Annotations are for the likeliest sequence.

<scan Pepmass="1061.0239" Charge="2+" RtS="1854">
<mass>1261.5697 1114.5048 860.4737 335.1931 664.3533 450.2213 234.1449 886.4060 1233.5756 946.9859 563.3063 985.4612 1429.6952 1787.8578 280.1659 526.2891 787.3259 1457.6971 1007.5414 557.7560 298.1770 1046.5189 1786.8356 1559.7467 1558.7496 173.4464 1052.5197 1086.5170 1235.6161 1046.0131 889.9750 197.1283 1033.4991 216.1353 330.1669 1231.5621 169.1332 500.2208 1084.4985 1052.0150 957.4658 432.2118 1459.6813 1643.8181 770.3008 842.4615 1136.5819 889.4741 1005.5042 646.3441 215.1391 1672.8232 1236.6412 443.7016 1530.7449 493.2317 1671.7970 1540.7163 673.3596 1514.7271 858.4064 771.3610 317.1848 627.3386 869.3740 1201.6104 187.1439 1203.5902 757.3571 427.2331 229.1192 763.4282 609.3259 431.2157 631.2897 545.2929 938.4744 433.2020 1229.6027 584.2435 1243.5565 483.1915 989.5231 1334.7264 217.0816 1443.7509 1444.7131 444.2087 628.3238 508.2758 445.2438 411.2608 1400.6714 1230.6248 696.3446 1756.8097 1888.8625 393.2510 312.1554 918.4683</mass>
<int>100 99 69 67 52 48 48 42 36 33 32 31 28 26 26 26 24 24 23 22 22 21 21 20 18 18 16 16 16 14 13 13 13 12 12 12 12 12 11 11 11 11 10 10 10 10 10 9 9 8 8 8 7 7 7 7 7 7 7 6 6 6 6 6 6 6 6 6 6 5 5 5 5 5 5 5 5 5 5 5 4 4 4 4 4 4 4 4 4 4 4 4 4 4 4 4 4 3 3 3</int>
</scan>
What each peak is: 234.1449 [y2 +SK]; 335.1931 [y3 +T]; 450.2213 [y4 +D]; 563.3063 [y5 +L]; 664.3533 [y6 +T]; 763.4282 [y7 +V]; 860.4737 [y8 +P]; 1007.5414 [y9 +F]; 1136.5819 [y10 +E]; 1334.7264 [y12 +VV]; 889.4741 [y16^2]; 946.9859 [y17^2 +D]; 787.3259 [b7]; 985.4612 [b9 +VV]; 493.2317 [b9^2]; 1114.5048 [b10 +E]; 557.7560 [b10^2]; 1261.5697 [b11 +F]; 631.2897 [b11^2]; 1457.6971 [b13 +PV]; 1558.7496 [b14 +T]; 1786.8356 [b16 +LD]; 216.1353 [y2-H2O]; 317.1848 [y3-H2O]; 432.2118 [y4-H2O]; 545.2929 [y5-H2O]; 646.3441 [y6-H2O]; 842.4615 [y8-H2O]; 989.5231 [y9-H2O]; 609.3259 [y11-H2O^2]; 938.4744 [y17-NH3^2]; 483.1915 [b4-NH3]; 770.3008 [b7-NH3]; 869.3740 [b8-NH3]; 1243.5565 [b11-H2O]; 1540.7163 [b14-H2O]; 771.3610 [b14-NH3^2]; 957.4658 [a9]; 1233.5756 [a11]; 1429.6952 [a13]; 1530.7449 [a14]; 1052.0150 [prec-H2O^2]; 1052.5197 [prec-NH3^2]; 169.1332 [int(PV-CO)]; 187.1439 [int(TL-CO)]; 197.1283 [int(PV)]; 215.1391 [int(TL)]; 217.0816 [int(DT)]; 229.1192 [int(EV)]; 280.1659 [int(PVT-H2O)]; 298.1770 [int(PVT)]; 312.1554 [int(TLD-H2O)]; 330.1669 [int(TLD)]; 411.2608 [int(PVTL)]; 431.2157 [int(TLDT)]; 445.2438 [int(FPVT)]; 526.2891 [int(PVTLD)]; 627.3386 [int(PVTLDT)]; 889.9750 [y16^2 M+1]; 1559.7467 [b14 M+1]
Peptide matches:
1. [+26.0157]-SDDRTGEVVEFPVTLDTSK: likely, 65%
2. none of these: unlikely, 35%

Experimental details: Sample organism: Fusobacterium nucleatum subsp. nucleatum ATCC 23726. Sample conditions: strain: ATCC 23726. Proteins were subjected to digestion with trypsin. Spectra from Orbitrap Fusion, fragmentation method HCD.